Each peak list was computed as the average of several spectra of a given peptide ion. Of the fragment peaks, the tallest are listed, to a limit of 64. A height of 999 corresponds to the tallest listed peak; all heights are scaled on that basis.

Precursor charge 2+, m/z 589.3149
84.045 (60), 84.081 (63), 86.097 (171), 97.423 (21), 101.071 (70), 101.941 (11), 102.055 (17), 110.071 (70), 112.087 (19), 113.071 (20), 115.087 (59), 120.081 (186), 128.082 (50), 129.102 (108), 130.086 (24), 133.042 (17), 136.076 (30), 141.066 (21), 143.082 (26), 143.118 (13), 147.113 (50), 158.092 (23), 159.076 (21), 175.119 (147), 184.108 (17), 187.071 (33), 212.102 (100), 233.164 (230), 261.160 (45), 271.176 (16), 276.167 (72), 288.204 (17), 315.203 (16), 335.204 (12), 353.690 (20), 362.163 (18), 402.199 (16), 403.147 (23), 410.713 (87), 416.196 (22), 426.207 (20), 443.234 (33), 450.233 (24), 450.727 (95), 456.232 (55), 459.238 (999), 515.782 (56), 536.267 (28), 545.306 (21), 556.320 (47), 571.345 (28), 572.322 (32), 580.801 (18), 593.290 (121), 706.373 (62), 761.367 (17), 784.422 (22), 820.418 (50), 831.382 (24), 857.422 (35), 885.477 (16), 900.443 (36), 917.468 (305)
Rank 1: FLPNLHSH(cam)R
Estimated confidence: fairly confident
Modifications: carbamidomethylation on H8 | Elemental formula: C53H80N18O13 | Matched intensity: 71% | Bonds covered: 7 of 8 | Protein: Large ribosomal subunit protein bL28 (rpmB, P0A7M2) | Protein's organism: Escherichia coli
Identified fragments:
y7(2+) 459.238
y7 917.468
a2 233.164
imm F 120.081
imm L/I 86.097
y1 175.119
y4 593.290
internal PN 212.102
y7-17(2+) 450.727
y6(2+) 410.713
imm H 110.071
y5 706.373
y8(2+) 515.782
y3 456.232
y6 820.418
b2 261.160
y7-17 900.443
y7-18(2+) 450.233
y1-17 158.092
y5(2+) 353.690
imm R-17 112.087
prec-17(2+) 580.801
internal PN-28 184.108
y6-17(2+) 402.199

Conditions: Taxon: Escherichia coli. MS2 fragmentation method: HCD.